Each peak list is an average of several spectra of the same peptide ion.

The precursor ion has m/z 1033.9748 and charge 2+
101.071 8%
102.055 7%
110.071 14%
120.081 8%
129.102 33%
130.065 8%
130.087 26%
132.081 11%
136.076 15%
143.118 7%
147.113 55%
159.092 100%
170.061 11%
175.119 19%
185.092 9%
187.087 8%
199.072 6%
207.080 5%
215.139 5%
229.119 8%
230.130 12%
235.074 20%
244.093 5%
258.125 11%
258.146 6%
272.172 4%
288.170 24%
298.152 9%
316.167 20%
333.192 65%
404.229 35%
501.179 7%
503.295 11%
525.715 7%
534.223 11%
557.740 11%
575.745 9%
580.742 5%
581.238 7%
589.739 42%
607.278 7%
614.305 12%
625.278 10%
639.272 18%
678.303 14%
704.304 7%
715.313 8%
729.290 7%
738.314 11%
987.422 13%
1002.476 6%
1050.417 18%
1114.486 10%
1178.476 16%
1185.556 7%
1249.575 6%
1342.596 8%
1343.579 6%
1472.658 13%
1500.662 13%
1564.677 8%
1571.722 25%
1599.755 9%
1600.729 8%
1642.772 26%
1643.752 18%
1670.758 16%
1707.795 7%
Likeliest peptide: M[+15.9949]STWRPC[+57.0215]DQVESAVAWK, probability 99%
Chemical formula: C89H135N25O28S2 | Theoretical neutral mass: 2065.9350 Da | Bond coverage: 9 of 16 | Protein's organism: Escherichia coli | Order not fixed by the main ion series: M1-S2, T3-R5, P6-D8, E11-A13
Ions assigned: y1 at 147.113, y2 at 333.192, y3 at 404.229, y4 at 503.295, b2 at 235.074, b5 at 678.303, b8 at 1050.417, b8²⁺ at 525.715, b9 at 1178.476, b9²⁺ at 589.739, b10²⁺ at 639.272, b13 at 1564.677, y1-H2O at 129.102, y1-NH3 at 130.087, y2-NH3 at 316.167, b5-CH4SO at 614.305, b9-CH4SO at 1114.486, b9-H2O²⁺ at 580.742, b9-NH3²⁺ at 581.238, b11-CH4SO at 1342.596, b12-H2O²⁺ at 738.314, b13-CH4SO at 1500.662, b15-CH4SO at 1670.758, a2 at 207.080, internal VE at 229.119, internal AW-CO at 230.130, internal DQ at 244.093, internal AW at 258.125, internal SAV at 258.146, internal PC[+57.0215]DQ at 501.179, internal PC[+57.0215]DQVE at 729.290, imm(Q) at 101.071, imm(E) at 102.055, imm(W) at 159.092, b11-CH4SO 13C at 1343.579

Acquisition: Species of origin: Escherichia coli. Fragmentation technique: HCD.